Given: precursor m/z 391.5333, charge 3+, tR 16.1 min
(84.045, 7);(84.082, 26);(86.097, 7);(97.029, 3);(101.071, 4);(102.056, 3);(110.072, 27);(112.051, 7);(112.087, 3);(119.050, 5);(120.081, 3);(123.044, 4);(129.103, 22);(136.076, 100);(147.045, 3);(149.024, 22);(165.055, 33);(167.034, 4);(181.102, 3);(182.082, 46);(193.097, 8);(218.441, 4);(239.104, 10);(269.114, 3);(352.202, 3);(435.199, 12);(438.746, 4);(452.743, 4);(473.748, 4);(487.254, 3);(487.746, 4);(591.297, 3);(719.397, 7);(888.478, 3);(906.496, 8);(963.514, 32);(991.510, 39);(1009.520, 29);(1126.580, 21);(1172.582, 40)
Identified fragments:
182.082 y1 +Y
239.104 y2 +G
435.199 b3 +RYD
591.297 b4 +R
719.397 b5 +K
991.510 b8 +QSG
487.254 b8-H2O++
487.746 b8-NH3++
963.514 a8
1172.582 prec
84.045 imm. Q-NH3
84.082 imm. K-NH3
101.071 imm. Q
112.087 imm. R-NH3
136.076 imm. Y
Best candidate: RYDRKQSGY
Posterior probability: 0.99
Mods: none
Formula: C50H77N17O16
Monoisotopic mass: 1171.5734 Da
Explained intensity: 59%
Measured neutral mass: 1171.578 Da
Order not fixed by the main ion series: R1-D3, Q6-S7

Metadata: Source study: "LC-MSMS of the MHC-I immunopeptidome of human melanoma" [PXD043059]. The sample is from Homo sapiens. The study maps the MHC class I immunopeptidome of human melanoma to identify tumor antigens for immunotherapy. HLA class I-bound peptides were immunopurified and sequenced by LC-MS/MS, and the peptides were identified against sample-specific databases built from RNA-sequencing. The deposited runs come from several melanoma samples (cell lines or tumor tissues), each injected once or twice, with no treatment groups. Conditions of this sample: extract: MHC class I immunoprecipitated peptides. The workflow contained no protease digestion step. The experiment used orbitrap as its mass spectrometer.